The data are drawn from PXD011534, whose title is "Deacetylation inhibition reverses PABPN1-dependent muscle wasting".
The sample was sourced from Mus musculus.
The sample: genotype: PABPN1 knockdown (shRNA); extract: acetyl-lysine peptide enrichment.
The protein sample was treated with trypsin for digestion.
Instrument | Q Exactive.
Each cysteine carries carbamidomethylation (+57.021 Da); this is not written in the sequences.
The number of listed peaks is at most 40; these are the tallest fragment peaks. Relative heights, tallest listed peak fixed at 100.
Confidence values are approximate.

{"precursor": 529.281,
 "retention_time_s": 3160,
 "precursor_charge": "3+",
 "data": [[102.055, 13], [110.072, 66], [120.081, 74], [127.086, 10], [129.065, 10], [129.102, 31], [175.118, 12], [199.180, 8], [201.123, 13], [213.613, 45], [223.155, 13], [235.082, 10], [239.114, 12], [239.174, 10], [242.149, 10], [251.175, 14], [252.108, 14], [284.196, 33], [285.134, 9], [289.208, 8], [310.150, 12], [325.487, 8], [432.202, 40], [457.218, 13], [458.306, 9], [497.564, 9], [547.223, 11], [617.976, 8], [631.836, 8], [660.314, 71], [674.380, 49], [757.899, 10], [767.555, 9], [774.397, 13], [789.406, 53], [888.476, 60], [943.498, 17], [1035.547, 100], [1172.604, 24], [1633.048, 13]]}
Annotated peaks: {"y1 +R": 175.118, "y3 +K(+42.01)L": 458.306, "y5 +SE": 674.380, "y6 +D": 789.406, "y7 +V": 888.476, "y8 +F": 1035.547, "y9 +H": 1172.604, "y13++": 757.899, "b2 +AG": 129.065, "b3 +I": 242.149, "int. TH": 239.114, "int. K(+42.01)L": 284.196, "int. HF": 285.134, "int. ATH": 310.150, "int. ATHF": 457.218, "imm(E)": 102.055, "imm(H)": 110.072, "imm(F)": 120.081}
Likeliest peptide: AGIATHFVDSEK(+42.01)LR (prob. 0.99)
Molecular formula: C70H112N20O22; Calculated mass: 1584.8260 Da; Matched intensity: 60%; Cleavages seen: 10 of 13; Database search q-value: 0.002; Protein match: 3-hydroxyisobutyryl-CoA hydrolase, mitochondrial (Hibch, Q8QZS1)